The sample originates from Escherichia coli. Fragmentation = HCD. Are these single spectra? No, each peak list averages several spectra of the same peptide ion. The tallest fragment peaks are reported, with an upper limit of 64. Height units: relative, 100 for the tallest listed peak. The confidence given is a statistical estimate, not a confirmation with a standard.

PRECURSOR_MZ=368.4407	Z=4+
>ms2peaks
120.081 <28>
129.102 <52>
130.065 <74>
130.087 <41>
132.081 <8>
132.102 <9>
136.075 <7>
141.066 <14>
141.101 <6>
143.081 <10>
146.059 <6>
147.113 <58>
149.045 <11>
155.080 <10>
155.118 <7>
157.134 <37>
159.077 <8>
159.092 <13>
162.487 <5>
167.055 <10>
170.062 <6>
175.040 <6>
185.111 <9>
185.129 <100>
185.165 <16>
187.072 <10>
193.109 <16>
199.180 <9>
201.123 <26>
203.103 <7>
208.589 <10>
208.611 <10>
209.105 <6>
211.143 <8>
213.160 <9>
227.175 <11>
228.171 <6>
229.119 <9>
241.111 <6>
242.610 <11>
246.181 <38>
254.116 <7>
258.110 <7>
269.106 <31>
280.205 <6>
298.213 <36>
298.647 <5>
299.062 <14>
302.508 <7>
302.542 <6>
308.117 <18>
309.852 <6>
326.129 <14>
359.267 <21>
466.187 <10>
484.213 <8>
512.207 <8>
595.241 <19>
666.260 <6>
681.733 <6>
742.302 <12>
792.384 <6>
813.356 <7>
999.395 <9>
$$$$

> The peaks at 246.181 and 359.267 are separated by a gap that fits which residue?
Between the peaks lies a gap of 113.086, matching leucine or isoleucine (L/I), for which the residue mass is 113.084.

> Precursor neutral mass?
1469.734 Da = 4 × (m/z − 1.00728).

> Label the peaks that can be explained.
* 147.113 = y1 +K
* 246.181 = y2 +V
* 359.267 = y3 +I
* 269.106 = b2 +HM
* 326.129 = b3 +G
* 512.207 = b4 +W
* 742.302 = b6 +TE
* 999.395 = b9 +AAD
* 129.102 = y1-H2O
* 130.087 = y1-NH3
* 228.171 = y4-NH3^2
* 308.117 = b3-H2O
* 595.241 = b5-H2O
* 241.111 = a2
* 484.213 = a4
* 258.110 = int(AAD)
* 159.092 = Imm-W

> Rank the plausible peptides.
1) HMGWTEAADLIVK - 0.99

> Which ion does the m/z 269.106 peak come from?
Peak at m/z 269.106, assigned b2: the first 2 residues (HM), charge 1+.